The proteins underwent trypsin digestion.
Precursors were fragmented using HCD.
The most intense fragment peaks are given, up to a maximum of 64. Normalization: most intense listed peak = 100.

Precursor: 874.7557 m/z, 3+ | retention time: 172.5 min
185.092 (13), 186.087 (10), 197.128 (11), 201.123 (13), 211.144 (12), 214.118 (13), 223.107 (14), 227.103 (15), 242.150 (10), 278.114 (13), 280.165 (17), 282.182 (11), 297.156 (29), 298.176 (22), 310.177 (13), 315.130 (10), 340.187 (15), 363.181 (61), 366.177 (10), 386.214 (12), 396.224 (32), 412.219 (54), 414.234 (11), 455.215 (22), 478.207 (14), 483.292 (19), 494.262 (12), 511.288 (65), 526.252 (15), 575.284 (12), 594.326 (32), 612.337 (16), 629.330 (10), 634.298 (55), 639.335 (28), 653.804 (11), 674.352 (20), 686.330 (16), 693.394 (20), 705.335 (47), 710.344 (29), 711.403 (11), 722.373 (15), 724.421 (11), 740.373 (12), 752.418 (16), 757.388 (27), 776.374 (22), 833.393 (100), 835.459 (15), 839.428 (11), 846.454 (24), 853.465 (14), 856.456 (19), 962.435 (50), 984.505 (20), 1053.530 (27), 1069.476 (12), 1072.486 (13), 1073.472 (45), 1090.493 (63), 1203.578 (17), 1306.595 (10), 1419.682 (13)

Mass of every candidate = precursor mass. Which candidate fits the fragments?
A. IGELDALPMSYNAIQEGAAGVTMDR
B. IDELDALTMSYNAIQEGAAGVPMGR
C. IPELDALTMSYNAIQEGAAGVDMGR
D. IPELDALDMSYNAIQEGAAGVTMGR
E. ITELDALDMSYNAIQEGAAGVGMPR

C; IPELDALTMSYNAIQEGAAGVDMGR.

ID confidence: 99%
Fragment assignments:
int(NA) 186.09
b2 211.14
int(PE) 227.10
int(IQ) 242.15
int(YN) 278.11
int(QEG) 315.13
b3 340.19
y3 363.18
int(PELD) 455.22
y4 478.21
int(PELDA) 526.25
y6 634.30
b6 639.34
y7 705.34
a7 724.42
b7 752.42
y8 776.37
y9 833.39
b8-H2O 835.46
b8 853.47
y10 962.44
b9 984.51
b10-H2O 1053.53
y11-H2O 1072.49
y11-NH3 1073.47
y11 1090.49
y12 1203.58
b13 1419.68